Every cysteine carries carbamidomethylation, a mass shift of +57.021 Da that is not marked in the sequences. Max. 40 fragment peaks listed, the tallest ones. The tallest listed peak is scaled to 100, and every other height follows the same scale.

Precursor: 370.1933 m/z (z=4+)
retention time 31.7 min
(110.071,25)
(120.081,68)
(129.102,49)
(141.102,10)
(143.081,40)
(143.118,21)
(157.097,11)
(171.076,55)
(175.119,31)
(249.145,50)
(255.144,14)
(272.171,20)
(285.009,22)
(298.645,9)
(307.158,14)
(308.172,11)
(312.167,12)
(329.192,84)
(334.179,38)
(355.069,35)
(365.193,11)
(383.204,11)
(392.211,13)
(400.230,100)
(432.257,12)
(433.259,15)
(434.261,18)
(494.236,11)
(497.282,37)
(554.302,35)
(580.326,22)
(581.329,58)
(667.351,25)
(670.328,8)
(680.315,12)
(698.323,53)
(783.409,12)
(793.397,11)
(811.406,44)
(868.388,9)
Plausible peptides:
- GLHGEFGLP(+15.99)GPAGPR 90%
Molecular formula: C66H100N20O19 | Monoisotopic mass: 1476.7474 Da | Intensity explained: 74% | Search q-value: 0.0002 | Protein: Collagen alpha-2(I) chain (COL1A2, P08123) | Taxon: Homo sapiens | Precursor neutral mass: 1476.744 Da | Order not fixed by the main ion series: G1-H3, F6-G7
Fragment matches:
110.071,imm(H)
120.081,imm(F)
143.081,int P(+15.99)G-CO
143.118,a2
171.076,int P(+15.99)G
175.119,y1
249.145,y5++
255.144,y2-NH3
272.171,y2
308.172,b3
312.167,y3-NH3
329.192,y3
334.179,y7++
365.193,b4
383.204,y4-NH3
400.230,y4
494.236,b5
497.282,y5
554.302,y6
667.351,y7
670.328,a7
680.315,b7-H2O
698.323,b7
783.409,a8
793.397,b8-H2O
811.406,b8

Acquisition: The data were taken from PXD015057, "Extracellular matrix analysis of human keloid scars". Species sampled: Homo sapiens. Recorded for this sample: material: dermis (de-epithelialized skin); extract: 4 M guanidine hydrochloride (integral ECM fraction). The proteins were cleaved with trypsin. The measurements were made on Q Exactive.